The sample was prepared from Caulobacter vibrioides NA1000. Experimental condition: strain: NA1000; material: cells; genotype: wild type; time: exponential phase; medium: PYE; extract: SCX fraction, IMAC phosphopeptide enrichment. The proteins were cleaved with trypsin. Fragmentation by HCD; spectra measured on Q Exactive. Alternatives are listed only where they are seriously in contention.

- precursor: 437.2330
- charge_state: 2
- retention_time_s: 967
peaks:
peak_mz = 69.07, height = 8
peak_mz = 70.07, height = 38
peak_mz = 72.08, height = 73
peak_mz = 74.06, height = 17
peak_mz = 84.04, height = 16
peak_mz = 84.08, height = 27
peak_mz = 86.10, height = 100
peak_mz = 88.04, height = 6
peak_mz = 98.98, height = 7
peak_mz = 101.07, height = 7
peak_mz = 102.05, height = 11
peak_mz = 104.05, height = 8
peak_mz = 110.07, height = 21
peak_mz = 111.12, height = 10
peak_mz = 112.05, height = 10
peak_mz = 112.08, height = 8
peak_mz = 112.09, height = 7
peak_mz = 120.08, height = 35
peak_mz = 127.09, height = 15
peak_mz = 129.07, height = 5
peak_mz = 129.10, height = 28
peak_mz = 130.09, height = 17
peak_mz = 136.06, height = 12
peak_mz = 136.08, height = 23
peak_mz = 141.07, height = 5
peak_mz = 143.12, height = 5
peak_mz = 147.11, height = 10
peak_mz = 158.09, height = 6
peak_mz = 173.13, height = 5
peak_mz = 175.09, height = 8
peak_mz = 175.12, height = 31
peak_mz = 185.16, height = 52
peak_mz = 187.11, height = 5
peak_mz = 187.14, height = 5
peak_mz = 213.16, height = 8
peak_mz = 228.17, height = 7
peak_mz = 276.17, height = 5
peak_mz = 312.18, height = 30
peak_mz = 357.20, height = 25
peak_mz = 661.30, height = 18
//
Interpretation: VISFDHR - 75%; alternatively something else - 25%
Neutral mass: 872.451 Da
Identified fragments: Imm-V at 72.08, Imm-L/I at 86.10, Imm-D at 88.04, Imm-H at 110.07, Imm-R-NH3 at 112.09, Imm-F at 120.08, y1-NH3 at 158.09, y1 at 175.12, a2 at 185.16, b2 at 213.16, y2 at 312.18, y5 at 661.30